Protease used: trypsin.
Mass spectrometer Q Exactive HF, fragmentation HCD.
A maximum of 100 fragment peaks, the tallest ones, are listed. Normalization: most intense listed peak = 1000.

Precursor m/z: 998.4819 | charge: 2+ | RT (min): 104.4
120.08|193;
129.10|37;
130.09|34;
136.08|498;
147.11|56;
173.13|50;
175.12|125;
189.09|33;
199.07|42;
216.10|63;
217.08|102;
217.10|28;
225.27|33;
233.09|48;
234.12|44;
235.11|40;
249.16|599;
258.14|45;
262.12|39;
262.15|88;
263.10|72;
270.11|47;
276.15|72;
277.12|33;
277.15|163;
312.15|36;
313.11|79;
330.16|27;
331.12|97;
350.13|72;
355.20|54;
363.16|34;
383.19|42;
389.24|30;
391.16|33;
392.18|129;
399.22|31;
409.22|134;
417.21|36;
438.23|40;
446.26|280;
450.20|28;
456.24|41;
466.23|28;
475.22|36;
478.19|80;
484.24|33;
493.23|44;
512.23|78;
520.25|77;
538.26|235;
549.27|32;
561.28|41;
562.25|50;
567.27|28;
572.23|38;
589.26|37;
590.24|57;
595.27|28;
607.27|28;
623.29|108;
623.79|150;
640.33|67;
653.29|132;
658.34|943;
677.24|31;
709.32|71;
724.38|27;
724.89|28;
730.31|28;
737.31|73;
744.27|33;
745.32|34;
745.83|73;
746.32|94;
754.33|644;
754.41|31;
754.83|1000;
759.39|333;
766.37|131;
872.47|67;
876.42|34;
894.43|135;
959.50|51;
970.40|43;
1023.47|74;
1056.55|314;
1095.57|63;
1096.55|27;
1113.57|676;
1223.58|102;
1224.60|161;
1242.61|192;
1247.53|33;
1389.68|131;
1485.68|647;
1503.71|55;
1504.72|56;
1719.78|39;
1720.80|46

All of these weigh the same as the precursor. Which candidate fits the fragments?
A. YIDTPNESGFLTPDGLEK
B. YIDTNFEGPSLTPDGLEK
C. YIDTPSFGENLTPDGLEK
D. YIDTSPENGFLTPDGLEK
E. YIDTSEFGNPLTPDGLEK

B

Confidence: 99%
Marked peaks: 147.11 [y1+]; 276.15 [y2+]; 389.24 [y3+]; 446.26 [y4+]; 561.28 [y5+]; 658.34 [y6+]; 759.39 [y7+]; 872.47 [y8+]; 959.50 [y9+]; 1056.55 [y10+]; 1113.57 [y11+]; 1242.61 [y12+]; 1389.68 [y13+]; 1503.71 [y14+]; 1719.78 [y16+]; 277.15 [b2+]; 392.18 [b3+]; 493.23 [b4+]; 607.27 [b5+]; 754.33 [b6+]; 1720.80 [b16+]; 129.10 [y1-H2O+]; 130.09 [y1-NH3+]; 258.14 [y2-H2O+]; 640.33 [y6-H2O+]; 1095.57 [y11-H2O+]; 1096.55 [y11-NH3+]; 1224.60 [y12-H2O+]; 475.22 [b4-H2O+]; 589.26 [b5-H2O+]; 590.24 [b5-NH3+]; 737.31 [b6-NH3+]; 249.16 [a2+]; 189.09 [internal-DT-CO]; 199.07 [internal-DT-H2O]; 216.10 [internal-TN]; 217.08 [internal-DT]; 234.12 [internal-NF-CO]; 262.12 [internal-NF]; 270.11 [internal-PDG]; 277.12 [internal-FE]; 312.15 [internal-IDT-H2O]; 313.11 [internal-DTN-H2O]; 330.16 [internal-IDT]; 331.12 [internal-DTN]; 355.20 [internal-GPSL]; 363.16 [internal-TNF]; 383.19 [internal-PDGL]; 391.16 [internal-NFE]; 399.22 [internal-PSLT]; 478.19 [internal-DTNF]; 512.23 [internal-PDGLE]; 120.08 [F immonium]; 136.08 [Y immonium]; 1504.72 [y14+ isotope]